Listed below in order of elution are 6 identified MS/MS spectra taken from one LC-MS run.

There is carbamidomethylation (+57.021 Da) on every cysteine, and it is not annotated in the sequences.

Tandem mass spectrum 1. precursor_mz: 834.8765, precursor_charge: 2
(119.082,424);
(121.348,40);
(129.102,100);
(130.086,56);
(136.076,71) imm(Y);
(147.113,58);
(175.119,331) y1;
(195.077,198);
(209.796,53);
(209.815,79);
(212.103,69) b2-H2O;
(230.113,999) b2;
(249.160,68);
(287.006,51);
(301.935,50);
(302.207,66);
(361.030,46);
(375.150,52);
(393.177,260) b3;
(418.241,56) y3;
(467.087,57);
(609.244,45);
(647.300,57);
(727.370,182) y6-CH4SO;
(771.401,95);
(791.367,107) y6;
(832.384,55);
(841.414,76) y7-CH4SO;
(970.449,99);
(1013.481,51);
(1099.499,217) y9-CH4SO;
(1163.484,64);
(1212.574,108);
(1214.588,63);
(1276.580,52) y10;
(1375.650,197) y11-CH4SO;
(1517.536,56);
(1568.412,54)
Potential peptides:
* TQYLEENPEM(ox)KDR, near certain
Modifications: oxidation on M10
Backbone bonds with an ion: 5 of 12
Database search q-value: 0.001
From protein: LL-diaminopimelate aminotransferase (PTTT1_LOCUS19974, A0A8J9T4L1)
Precursor neutral mass: 1667.738 Da
Order taken from the database: T1-Q2, L4-N7, P8-M10, K11-D12

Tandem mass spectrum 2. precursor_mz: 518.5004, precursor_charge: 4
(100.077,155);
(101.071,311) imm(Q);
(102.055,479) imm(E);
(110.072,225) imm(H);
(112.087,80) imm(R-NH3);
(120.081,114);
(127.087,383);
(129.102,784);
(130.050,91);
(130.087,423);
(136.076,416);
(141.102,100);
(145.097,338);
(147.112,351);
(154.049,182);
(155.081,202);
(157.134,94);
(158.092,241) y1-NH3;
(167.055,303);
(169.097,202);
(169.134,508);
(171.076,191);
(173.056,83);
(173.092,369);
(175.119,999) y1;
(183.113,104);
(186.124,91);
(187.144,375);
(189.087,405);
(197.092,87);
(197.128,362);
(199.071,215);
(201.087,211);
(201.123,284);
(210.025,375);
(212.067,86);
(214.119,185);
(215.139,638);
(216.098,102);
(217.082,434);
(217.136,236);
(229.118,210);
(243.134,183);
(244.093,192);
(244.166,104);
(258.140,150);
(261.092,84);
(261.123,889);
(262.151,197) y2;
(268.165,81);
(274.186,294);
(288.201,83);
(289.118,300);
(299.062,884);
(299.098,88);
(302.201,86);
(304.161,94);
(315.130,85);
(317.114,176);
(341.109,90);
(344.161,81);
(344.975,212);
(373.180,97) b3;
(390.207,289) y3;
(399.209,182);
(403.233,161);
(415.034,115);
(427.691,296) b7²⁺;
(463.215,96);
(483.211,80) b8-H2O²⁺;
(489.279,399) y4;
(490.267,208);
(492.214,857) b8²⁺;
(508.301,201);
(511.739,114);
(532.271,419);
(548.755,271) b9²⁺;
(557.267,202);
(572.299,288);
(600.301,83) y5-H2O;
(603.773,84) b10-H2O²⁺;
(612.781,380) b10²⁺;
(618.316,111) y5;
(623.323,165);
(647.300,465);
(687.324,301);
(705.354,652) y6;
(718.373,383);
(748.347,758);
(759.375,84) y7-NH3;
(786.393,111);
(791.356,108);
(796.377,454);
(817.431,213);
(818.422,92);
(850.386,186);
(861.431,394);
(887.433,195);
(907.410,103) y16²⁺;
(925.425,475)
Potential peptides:
* TRDDHTQELQAASEVQSR, near certain
Modifications: none
Backbone bonds with an ion: 12 of 17
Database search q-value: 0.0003
From protein: Uncharacterized protein (PTTT1_LOCUS34342, A0A8J9TRV5)
Precursor neutral mass: 2069.972 Da
Order taken from the database: T1-R2, D4-Q7

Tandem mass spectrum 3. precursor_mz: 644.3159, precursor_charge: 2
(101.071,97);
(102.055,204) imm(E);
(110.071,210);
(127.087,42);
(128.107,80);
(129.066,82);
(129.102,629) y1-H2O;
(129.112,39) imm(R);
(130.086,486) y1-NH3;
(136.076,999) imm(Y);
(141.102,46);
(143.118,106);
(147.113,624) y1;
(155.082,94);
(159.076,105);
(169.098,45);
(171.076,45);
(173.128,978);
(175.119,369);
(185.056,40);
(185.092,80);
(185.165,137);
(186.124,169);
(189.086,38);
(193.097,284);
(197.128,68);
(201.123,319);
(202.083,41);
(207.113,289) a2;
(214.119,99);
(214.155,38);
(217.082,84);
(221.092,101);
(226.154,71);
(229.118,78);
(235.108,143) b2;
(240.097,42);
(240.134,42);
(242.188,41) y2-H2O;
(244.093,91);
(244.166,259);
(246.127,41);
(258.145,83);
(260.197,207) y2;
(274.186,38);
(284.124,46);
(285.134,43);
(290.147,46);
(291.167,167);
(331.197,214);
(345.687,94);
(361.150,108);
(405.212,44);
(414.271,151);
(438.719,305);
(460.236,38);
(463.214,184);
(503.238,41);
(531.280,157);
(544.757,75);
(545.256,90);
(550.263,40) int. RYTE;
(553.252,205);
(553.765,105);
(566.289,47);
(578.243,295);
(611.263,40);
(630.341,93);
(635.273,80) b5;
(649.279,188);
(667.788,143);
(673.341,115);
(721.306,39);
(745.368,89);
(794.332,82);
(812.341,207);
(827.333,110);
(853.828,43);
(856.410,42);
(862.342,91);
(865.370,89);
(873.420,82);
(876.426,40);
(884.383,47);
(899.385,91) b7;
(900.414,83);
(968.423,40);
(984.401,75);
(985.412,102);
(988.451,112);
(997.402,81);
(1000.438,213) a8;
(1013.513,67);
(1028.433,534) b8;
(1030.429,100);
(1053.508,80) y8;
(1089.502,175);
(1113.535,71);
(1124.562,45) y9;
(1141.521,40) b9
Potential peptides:
* YAEDRYTEIK, near certain
Modifications: none
Backbone bonds with an ion: 6 of 9
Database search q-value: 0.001
From protein: Elongation factor 1 alpha (Q5EUA2)
Precursor neutral mass: 1286.617 Da
Order taken from the database: E3-R5, Y6-T7

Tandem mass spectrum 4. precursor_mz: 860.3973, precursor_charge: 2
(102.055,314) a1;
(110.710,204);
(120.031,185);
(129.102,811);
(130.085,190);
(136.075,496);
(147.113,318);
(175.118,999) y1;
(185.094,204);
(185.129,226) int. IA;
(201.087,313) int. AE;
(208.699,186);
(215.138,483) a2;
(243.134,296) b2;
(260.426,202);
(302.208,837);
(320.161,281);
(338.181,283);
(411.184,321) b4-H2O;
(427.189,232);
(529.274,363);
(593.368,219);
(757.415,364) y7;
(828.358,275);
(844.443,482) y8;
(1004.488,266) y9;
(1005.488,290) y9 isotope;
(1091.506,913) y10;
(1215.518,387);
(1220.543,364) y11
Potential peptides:
* EIADAESCSPETLAAR, very likely
Modifications: only the fixed ones
Backbone bonds with an ion: 7 of 15
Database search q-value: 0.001
From protein: GPI inositol-deacylase (PHATRDRAFT_45579, B7FY55)
Precursor neutral mass: 1718.780 Da
Order taken from the database: E1-I2, A3-A5, P10-A15

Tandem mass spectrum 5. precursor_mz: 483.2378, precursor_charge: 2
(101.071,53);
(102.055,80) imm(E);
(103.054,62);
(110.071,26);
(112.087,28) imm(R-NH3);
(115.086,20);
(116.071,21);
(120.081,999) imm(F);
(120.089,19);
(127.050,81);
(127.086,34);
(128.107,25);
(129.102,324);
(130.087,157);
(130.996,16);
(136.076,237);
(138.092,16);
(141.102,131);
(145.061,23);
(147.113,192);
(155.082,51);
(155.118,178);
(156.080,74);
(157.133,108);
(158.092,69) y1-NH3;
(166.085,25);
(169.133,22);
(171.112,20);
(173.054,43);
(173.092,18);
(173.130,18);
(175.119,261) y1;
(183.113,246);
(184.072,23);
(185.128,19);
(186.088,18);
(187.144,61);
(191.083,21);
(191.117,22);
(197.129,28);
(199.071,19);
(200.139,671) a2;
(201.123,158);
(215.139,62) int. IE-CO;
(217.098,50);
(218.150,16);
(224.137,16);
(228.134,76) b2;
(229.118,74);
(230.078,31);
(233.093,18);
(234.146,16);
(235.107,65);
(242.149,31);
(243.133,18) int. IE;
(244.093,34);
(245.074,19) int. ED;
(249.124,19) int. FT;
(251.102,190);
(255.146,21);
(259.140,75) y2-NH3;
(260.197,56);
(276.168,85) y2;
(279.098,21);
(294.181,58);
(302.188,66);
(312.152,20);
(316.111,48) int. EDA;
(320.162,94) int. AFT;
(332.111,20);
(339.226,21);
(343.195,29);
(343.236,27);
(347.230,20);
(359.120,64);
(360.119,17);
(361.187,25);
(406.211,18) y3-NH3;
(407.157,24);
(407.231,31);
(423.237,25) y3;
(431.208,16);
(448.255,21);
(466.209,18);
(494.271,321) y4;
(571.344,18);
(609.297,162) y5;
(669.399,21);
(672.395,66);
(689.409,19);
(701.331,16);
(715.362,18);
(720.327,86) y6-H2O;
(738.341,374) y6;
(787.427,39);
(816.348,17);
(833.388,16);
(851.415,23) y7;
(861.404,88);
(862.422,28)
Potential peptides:
* NIEDAFTR, near certain
Modifications: none
Backbone bonds with an ion: 7 of 7
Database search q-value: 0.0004
From protein: Peptidase C14 caspase domain-containing protein (PTTT1_LOCUS21816, A0A8J9TCA6)
Precursor neutral mass: 964.461 Da
Order taken from the database: none

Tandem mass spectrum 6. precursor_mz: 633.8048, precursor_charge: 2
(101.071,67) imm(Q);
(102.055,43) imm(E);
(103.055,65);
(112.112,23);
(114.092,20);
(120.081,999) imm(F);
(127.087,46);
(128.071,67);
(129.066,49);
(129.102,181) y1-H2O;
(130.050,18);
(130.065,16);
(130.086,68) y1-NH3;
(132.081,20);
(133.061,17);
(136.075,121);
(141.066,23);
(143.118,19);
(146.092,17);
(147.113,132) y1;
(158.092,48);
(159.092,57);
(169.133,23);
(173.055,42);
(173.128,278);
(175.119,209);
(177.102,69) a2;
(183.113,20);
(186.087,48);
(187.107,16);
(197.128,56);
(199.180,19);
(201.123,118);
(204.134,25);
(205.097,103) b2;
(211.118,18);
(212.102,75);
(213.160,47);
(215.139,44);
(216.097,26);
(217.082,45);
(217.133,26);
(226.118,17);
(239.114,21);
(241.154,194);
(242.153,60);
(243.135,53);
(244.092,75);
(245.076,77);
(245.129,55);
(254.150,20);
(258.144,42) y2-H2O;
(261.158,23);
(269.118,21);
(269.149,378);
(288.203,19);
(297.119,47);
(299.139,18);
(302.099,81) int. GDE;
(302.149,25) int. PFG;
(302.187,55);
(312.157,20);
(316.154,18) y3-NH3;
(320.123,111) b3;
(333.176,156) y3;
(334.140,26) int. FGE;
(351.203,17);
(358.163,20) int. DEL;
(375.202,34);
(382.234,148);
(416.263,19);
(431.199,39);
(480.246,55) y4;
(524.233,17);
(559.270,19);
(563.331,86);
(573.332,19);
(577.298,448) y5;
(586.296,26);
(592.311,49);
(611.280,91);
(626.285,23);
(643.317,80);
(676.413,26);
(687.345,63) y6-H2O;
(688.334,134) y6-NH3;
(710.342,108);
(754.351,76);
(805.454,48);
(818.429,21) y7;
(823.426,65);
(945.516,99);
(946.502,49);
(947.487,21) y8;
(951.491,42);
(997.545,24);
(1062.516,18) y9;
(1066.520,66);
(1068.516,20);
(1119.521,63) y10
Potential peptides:
* FGDELQPFGEK, near certain
Modifications: none
Backbone bonds with an ion: 8 of 10
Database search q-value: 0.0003
From protein: Uncharacterized protein (PTTT1_LOCUS2466, A0A8J9X2L6)
Precursor neutral mass: 1265.595 Da
Order taken from the database: L5-Q6, G9-E10

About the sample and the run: The sample was obtained from Phaeodactylum tricornutum. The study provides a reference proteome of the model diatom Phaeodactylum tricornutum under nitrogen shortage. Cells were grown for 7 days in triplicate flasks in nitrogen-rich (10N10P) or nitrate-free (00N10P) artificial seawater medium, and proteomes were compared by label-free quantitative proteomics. Recorded for this sample: strain: Pt1 CCMP2561; material: cells; time: 7 days. The protease here was trypsin. Peptides were fragmented with HCD and the spectra were recorded on Q Exactive HF.